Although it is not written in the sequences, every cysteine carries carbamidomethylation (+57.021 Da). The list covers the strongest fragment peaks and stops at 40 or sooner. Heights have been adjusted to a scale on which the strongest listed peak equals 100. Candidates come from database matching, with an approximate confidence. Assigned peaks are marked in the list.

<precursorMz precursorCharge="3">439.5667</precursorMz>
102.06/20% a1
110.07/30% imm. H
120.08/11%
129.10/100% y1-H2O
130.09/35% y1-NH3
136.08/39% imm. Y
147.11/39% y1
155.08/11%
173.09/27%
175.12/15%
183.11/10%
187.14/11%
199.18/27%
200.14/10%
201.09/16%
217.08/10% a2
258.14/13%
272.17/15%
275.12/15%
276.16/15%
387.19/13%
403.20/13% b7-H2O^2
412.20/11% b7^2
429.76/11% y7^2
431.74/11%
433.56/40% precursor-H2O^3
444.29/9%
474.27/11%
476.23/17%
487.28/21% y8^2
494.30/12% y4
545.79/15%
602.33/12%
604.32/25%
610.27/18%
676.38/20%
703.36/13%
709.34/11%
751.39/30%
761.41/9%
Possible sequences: {"EDVDKVHAYLK": "90%"}
PTMs: none | Formula: C59H93N15O19 | Calculated mass: 1315.6772 Da | Species: Nematostella vectensis

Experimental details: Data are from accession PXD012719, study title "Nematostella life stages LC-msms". The sample under study is from Nematostella vectensis. Digestion protease: trypsin. Instrument: Q Exactive; fragmentation: HCD.